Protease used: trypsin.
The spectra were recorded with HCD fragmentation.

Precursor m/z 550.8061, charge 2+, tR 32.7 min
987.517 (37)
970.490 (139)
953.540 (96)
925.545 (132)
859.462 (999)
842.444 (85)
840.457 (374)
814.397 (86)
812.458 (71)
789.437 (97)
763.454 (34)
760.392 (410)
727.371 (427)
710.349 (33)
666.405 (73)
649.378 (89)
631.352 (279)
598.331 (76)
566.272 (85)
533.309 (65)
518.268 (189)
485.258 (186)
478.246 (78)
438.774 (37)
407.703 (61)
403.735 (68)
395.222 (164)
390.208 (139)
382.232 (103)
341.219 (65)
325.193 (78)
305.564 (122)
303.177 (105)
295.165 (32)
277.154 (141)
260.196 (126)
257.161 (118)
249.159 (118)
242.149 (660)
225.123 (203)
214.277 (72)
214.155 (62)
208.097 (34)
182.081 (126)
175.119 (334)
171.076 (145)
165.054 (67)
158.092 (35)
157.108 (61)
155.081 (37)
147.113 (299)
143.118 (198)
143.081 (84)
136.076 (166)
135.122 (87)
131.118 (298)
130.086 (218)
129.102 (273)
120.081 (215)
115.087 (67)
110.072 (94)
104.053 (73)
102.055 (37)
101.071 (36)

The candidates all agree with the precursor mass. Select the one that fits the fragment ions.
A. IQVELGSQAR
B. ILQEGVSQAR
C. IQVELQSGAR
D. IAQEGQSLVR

Answer C: IQVELQSGAR.

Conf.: 99%
Ion assignments: 175.119: y1 +R, 303.177: y3 +GA, 390.208: y4 +S, 518.268: y5 +Q, 631.352: y6 +L, 760.392: y7 +E, 859.462: y8 +V, 987.517: y9 +Q, 242.149: b2 +IQ, 341.219: b3 +V, 157.108: y1-H2O, 158.092: y1-NH3, 970.490: y9-NH3, 485.258: y9-H2O^2+, 225.123: b2-NH3, 214.155: a2, 101.071: imm Q, 102.055: imm E